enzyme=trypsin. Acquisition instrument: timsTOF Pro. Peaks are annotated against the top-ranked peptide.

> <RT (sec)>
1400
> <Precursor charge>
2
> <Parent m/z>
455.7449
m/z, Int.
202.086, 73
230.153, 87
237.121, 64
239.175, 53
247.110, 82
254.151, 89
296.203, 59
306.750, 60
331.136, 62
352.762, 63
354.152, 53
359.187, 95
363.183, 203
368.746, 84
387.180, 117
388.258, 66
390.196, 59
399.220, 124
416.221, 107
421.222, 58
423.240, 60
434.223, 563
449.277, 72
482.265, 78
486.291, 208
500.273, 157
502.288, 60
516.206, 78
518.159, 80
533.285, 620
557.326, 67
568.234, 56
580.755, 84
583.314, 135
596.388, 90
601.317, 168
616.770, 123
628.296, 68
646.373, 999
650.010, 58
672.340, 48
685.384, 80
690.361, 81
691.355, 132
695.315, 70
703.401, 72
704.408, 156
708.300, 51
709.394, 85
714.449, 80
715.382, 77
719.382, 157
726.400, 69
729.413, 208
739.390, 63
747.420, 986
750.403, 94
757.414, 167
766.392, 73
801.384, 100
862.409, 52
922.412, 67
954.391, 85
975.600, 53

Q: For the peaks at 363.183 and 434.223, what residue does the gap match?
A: Taking the difference yields 71.040, in agreement with alanine (A), residue mass 71.037.

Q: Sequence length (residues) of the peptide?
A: It has 8 residues.

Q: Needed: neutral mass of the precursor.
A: The calculation (m/z − 1.00728) × 2 returns 909.475 Da.

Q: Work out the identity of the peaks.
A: 363.183: y(3), 434.223: y(4), 533.285: y(5), 646.373: y(6), 747.420: y(7), 230.153: y(2)-H2O, 729.413: y(7)-H2O, 247.110: b(2)-H2O, 237.121: a(2), 399.220: LVAD internal

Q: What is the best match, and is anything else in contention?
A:
1. YTLVADTK: very high, 99%

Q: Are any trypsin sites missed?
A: No site was missed.

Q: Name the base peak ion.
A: Assignment for m/z 646.373: y(6), i.e. the last 6 residues (LVADTK), charge 1+.

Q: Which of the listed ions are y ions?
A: y3, y4, y5, y6 and y7.

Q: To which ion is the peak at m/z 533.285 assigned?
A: m/z 533.285 is due to y(5), that is, the last 5 residues (VADTK), charge 1+.